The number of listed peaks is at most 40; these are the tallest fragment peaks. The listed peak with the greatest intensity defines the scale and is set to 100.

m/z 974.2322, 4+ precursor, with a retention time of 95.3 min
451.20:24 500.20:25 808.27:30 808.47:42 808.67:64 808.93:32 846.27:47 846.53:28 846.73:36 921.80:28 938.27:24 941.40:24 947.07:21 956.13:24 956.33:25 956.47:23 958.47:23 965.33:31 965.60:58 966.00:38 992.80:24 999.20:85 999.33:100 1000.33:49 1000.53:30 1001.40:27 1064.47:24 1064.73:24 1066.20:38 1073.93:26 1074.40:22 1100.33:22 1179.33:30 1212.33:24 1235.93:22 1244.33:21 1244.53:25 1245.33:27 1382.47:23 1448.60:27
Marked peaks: none made
Rank 1: none found
Precursor neutral mass: 3892.900 Da

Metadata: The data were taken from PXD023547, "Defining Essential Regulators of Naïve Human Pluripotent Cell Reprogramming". The biological material was derived from Homo sapiens. Recorded for this sample: material: pluripotent stem cell chromatin; extract: anti-PCGF3+5 chromatin immunoprecipitation (RIME). Digest: trypsin. The peptide ions were fragmented by CID; the mass spectrometer was Orbitrap Fusion Lumos. The fragment scans are low resolution (about ±0.5 m/z).